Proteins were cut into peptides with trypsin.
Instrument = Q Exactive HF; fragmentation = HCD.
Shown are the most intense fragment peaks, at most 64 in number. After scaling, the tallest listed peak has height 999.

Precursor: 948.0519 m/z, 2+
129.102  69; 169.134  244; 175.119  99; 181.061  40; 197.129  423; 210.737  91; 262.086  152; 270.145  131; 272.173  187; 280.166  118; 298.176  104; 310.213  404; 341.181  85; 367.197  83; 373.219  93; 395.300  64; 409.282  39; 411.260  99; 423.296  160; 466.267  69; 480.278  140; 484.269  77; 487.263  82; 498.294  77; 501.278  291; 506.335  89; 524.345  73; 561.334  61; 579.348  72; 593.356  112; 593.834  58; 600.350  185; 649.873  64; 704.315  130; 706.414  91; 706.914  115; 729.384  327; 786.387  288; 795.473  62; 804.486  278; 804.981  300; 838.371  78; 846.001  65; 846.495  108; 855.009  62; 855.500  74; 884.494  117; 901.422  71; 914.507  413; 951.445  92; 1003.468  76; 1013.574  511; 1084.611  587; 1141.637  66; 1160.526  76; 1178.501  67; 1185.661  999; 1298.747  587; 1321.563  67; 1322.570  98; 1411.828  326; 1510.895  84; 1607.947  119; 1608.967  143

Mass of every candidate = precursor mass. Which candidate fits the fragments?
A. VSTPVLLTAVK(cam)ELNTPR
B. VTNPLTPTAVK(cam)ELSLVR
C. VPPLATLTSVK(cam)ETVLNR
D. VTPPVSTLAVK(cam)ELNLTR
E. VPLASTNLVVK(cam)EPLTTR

A, that is, VSTPVLLTAVK(cam)ELNTPR.

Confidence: 90%
Annotated peaks: 175.12 y1, 272.17 y2, 373.22 y3, 487.26 y4, 600.35 y5, 729.38 y6, 914.51 y7, 1013.57 y8, 1084.61 y9, 1185.66 y10, 1298.75 y11, 649.87 y11^2+, 1411.83 y12, 706.41 y12^2+, 1510.90 y13, 1607.95 y14, 804.49 y14^2+, 855.01 y15^2+, 484.27 b5, 498.29 y8-H2O^2+, 795.47 y14-H2O^2+, 846.00 y15-H2O^2+, 846.50 y15-NH3^2+, 270.15 b3-H2O, 367.20 b4-H2O, 466.27 b5-H2O, 579.35 b6-H2O, 169.13 internal-PV-CO, 197.13 internal-PV, 280.17 internal-TPV-H2O, 298.18 internal-TPV, 310.21 internal-PVL, 411.26 internal-TPVL, 423.30 internal-PVLL, 524.35 internal-PVLLT, 706.91 y12^2+ isotope